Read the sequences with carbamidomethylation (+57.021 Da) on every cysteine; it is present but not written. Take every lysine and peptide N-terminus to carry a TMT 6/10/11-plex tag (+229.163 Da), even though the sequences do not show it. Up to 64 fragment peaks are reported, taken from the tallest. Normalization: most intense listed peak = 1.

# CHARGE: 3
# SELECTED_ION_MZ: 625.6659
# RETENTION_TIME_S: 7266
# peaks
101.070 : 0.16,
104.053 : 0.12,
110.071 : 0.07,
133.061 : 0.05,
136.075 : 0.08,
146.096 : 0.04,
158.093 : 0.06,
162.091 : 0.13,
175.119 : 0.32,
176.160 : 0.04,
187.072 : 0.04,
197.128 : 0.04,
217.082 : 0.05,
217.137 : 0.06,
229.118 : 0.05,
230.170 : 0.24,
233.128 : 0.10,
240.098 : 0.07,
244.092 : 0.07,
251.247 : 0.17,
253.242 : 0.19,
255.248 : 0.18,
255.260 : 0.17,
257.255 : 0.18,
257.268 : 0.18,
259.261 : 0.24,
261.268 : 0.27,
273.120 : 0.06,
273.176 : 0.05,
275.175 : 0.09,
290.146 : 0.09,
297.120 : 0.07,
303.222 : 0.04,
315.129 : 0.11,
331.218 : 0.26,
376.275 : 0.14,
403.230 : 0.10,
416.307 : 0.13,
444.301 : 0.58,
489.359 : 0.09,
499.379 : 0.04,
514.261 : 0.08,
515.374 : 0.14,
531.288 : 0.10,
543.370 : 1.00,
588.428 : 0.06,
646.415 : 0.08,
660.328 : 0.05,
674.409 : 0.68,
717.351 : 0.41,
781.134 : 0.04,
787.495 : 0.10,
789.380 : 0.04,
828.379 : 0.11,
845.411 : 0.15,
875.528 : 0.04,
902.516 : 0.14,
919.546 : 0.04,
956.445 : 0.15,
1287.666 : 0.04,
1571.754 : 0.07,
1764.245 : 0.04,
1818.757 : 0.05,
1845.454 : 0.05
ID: TIVMLDQQGEQLDR
Chance of being right: 99%
Modified residues: only the fixed ones
Elemental formula: C76[13C]4H136N21[15N]O27S
Monoisotopic mass: 1873.9771 Da
Share of listed intensity explained: 64%
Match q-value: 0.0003
From protein: Synaptosomal-associated protein (MGAL_10B074898, A0A8B6G963)
Protein positions: 56-69
Species: Mytilus galloprovincialis
Observed mass: 1873.976 Da
What each peak is:
m/z 175.119: y_1 +R
m/z 290.146: y_2 +D
m/z 403.230: y_3 +L
m/z 531.288: y_4 +Q
m/z 660.328: y_5 +E
m/z 717.351: y_6 +G
m/z 845.411: y_7 +Q
m/z 331.218: b_1 +T
m/z 444.301: b_2 +I
m/z 543.370: b_3 +V
m/z 674.409: b_4 +M
m/z 787.495: b_5 +L
m/z 902.516: b_6 +D
m/z 158.093: y_1-NH3
m/z 273.120: y_2-NH3
m/z 514.261: y_4-NH3
m/z 828.379: y_7-NH3
m/z 956.445: y_8-NH3
m/z 303.222: a_1
m/z 416.307: a_2
m/z 515.374: a_3
m/z 646.415: a_4
m/z 187.072: internal-GE
m/z 229.118: internal-LD
m/z 244.092: internal-DQ
m/z 297.120: internal-QGE-H2O
m/z 315.129: internal-QGE
m/z 101.070: Q immonium
m/z 104.053: M immonium
m/z 230.170: tag ion

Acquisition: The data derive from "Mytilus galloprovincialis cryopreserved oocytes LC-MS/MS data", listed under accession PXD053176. Source species: Mytilus galloprovincialis. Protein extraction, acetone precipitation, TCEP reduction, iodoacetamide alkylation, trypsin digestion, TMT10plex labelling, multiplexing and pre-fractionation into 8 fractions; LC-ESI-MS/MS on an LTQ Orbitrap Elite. The sample: material: oocytes; multiplexed conditions: seawater control, DMSO 1.5 M, ethylene glycol 1.5 M, each cryoprotectant with flash freezing or monitored slow freezing; fraction: 3. Digested with trypsin. Spectra from LTQ Orbitrap Elite.